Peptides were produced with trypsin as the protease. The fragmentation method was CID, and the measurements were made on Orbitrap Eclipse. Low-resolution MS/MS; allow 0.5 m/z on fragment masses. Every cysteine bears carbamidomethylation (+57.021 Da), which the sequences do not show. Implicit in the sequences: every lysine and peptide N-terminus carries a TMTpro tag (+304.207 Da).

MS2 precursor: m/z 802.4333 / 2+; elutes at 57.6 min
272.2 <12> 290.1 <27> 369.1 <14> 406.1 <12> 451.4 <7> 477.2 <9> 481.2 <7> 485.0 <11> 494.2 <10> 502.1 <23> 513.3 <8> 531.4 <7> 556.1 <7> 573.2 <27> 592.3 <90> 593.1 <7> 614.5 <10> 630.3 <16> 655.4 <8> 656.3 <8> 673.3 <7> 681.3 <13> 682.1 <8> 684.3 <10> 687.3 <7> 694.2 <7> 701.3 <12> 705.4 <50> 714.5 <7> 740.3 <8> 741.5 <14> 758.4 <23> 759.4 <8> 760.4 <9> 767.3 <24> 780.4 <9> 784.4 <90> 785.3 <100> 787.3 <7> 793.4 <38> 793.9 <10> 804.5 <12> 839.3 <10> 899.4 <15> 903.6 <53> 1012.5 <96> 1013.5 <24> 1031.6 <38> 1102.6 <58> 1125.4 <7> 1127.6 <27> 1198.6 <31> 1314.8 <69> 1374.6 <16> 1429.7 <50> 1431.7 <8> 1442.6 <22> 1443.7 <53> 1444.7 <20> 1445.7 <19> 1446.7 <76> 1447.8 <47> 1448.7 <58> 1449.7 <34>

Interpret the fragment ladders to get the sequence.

The precursor is at m/z 802.4333, its charge is 2+, and its neutral mass is 1602.852 Da.

Stepping through the y ions from the C-terminus, beginning from water plus a proton (19.018):
y2 290.1: +271.1 = possibly D + R (order not shown)
y4 502.1: +212.0 = possibly D + P, or L/I + V (order not shown)
y5 573.2: +71.1 = A
y6 701.3: +128.1 = Q
y8 899.4: +198.1 = possibly P + T, or V + V (order not shown)
y9 1012.5: +113.1 = L/I
y10 1127.6: +115.1 = D
y11 1198.6: +71.0 = A
Delta (MH+ - last y): 405.3 = T with the terminal +304.21

From the N-terminus, the b series, with one proton (1.007) as its origin:
b2 477.2: +476.2 = possibly A + T, or D + G, after taking off the terminal +304.21 (order not shown)
b3 592.3: +115.1 = D
b4 705.4: +113.1 = L/I
b5 804.5: +99.1 = V
b6 903.6: +99.1 = V
b7 1031.6: +128.0 = Q
b8 1102.6: +71.0 = A
b10 1314.8: +212.2 = possibly D + P, or L/I + V (order not shown)
b11 1429.7: +114.9 = D
The whole peptide (MH+ - H2O) lies 156.1 above the last b ion, matching R

The steps fix TADLVVQA[212.2 Da]DR, where a mass stands for residues that they leave open. L is written for L/I.

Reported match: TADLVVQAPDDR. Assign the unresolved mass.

Gap 212.2 -> PD (212.080)
Its calculated mass is 1602.854 Da, and the precursor gives 1602.852.

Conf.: 0.99
Assignments: 272.2 is y2-H2O, 290.1 is y2, 477.2 is b2, 502.1 is y4, 556.1 is y5-NH3, 573.2 is y5, 592.3 is b3, 593.1 is b3+i, 684.3 is y6-NH3, 687.3 is b4-H2O, 701.3 is y6, 705.4 is b4, 787.3 is b5-NH3, 793.4 is parent-H2O^2, 804.5 is b5, 899.4 is y8, 903.6 is b6, 1012.5 is y9, 1031.6 is b7, 1102.6 is b8, 1127.6 is y10, 1198.6 is y11, 1314.8 is b10, 1429.7 is b11